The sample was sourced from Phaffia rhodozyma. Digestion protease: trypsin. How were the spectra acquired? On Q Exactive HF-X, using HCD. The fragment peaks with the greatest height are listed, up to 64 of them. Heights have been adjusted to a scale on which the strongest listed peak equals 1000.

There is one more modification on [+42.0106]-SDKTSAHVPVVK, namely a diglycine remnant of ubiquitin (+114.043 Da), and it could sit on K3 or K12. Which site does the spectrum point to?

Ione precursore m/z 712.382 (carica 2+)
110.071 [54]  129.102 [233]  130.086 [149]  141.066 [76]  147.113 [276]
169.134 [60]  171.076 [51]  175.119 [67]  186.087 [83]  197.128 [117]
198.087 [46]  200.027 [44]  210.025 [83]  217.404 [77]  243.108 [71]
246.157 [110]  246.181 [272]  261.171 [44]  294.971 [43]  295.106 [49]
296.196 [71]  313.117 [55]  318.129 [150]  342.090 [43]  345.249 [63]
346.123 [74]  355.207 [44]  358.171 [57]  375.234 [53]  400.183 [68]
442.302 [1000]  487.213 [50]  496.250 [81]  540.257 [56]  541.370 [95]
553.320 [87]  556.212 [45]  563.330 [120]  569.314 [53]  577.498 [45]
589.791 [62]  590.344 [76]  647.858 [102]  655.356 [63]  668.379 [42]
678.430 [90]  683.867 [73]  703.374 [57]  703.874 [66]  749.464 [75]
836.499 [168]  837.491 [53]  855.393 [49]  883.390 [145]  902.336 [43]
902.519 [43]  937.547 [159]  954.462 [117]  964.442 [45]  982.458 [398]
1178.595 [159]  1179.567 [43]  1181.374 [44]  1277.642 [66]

The observation of y1 at 147.113, y4 at 442.302 and b8 at 982.458 is consistent with K3 and inconsistent with K12. K3 is the site: [+42.0106]-SDK[+114.0429]TSAHVPVVK.

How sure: 99%
Labelled peaks: {"442.302": "y4", "982.458": "b8", "147.113": "y1", "246.181": "y2", "129.102": "y1-H2O", "836.499": "y8", "937.547": "y9", "130.086": "y1-NH3", "883.390": "b7", "954.462": "a8", "197.128": "internal VP", "647.858": "y11++", "541.370": "y5", "678.430": "y6", "590.344": "y10++", "749.464": "y7", "296.196": "internal VPV", "1277.642": "b11", "703.874": "p-NH3++", "345.249": "y3", "589.791": "b10++", "169.134": "internal VP-CO", "703.374": "p-H2O++", "358.171": "internal DK[+114.0429]", "540.257": "b9++", "110.071": "Imm-H", "375.234": "y7++", "487.213": "b3", "855.393": "a7", "964.442": "b8-H2O"}